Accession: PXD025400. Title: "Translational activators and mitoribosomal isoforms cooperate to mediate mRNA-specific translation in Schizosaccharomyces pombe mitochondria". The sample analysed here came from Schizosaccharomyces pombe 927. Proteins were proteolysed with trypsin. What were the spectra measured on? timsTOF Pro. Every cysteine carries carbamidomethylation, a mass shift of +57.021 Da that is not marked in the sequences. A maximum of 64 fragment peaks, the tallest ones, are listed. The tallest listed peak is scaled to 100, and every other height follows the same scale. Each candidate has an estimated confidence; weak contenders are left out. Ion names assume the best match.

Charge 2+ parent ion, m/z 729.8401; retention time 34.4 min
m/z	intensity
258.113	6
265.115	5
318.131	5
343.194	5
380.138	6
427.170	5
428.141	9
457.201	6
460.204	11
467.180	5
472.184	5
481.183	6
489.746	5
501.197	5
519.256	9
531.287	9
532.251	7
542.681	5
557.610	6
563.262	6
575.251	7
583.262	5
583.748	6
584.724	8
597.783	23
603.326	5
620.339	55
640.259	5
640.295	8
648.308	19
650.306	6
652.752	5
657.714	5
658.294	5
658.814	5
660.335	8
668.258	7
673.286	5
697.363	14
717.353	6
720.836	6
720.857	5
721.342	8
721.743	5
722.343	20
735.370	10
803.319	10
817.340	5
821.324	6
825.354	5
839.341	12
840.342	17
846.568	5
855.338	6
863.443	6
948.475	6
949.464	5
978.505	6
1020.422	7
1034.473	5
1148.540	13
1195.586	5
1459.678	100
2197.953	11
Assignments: y(5) = 620.339; y(6) +D = 735.370; y(8)^2 +DK = 489.746; y(10)^2 +DT = 597.783; y(11)^2 +T = 648.308; b(2) +YT = 265.115; b(4) +DT = 481.183; b(7) +DKD = 839.341; y(3)-NH3 = 343.194; y(6)-H2O = 717.353; b(7)-H2O = 821.324; p-H2O^2 = 720.836; TDT internal = 318.131; DTDK internal = 460.204; p-H2O^2 iso1 = 721.342
Peptide matches:
#1 YTDTDKDPYNVK	probable
Modified residues: none | Formula: C64H95N15O24 | Calculated monoisotopic mass: 1457.6674 Da | Mass error: -1.2 ppm | Explained intensity: 30% | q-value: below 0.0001 | Source protein: Probable acyl-CoA desaturase (SPCC1281.06c, O94523) | Measured neutral mass: 1457.666 Da | Order not shown by the fragments: D3-T4, D5-K6, P8-K12